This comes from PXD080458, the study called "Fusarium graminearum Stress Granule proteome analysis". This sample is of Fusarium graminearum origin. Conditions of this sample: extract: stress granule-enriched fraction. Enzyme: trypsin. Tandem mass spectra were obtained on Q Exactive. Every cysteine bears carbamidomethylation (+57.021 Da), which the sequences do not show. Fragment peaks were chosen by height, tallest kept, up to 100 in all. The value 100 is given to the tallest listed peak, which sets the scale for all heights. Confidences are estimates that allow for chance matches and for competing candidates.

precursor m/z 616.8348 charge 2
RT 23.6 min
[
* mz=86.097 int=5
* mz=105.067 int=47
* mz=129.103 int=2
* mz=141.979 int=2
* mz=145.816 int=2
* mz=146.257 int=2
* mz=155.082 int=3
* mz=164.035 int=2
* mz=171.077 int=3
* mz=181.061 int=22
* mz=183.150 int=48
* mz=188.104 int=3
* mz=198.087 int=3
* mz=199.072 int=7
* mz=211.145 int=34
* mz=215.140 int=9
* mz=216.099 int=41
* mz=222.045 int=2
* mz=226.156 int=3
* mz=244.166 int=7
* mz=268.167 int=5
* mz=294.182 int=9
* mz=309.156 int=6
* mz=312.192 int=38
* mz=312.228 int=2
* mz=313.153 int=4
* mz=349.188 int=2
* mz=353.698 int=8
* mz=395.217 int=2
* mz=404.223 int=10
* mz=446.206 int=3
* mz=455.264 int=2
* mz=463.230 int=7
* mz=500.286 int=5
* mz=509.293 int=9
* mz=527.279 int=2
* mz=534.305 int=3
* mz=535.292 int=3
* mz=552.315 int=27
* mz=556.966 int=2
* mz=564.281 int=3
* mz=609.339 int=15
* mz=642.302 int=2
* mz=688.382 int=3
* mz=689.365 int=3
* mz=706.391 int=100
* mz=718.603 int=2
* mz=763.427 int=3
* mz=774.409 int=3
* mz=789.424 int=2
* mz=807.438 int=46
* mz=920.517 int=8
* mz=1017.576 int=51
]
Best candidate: SQPITPGPPNPK (99%)
Chemical formula: C55H89N15O17
Mass error: -0.8 ppm
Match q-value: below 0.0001
Protein: Translocation protein SEC62 (FUG_LOCUS356155, A0A4U9FCM9)
Assignments: imm(L/I) = 86.097; y_1-H2O = 129.103; internal PG = 155.082; internal PI-CO = 183.150; a_2 = 188.104; b_2-H2O = 198.087; b_2-NH3 = 199.072; internal PI = 211.145; internal IT = 215.140; b_2 = 216.099; y_2-H2O = 226.156; y_2 = 244.166; internal PIT-H2O = 294.182; internal PPN = 309.156; internal PIT = 312.192; b_3 = 313.153; internal PGPP = 349.188; y_7^2 = 353.698; y_8-H2O^2 = 395.217; y_8^2 = 404.223; y_4 = 455.264; internal PGPPN = 463.230; y_10-H2O^2 = 500.286; y_10^2 = 509.293; b_5 = 527.279; y_5-NH3 = 535.292; y_5 = 552.315; y_6 = 609.339; y_7-NH3 = 689.365; y_7 = 706.391; y_8-H2O = 789.424; y_8 = 807.438; y_9 = 920.517; y_10 = 1017.576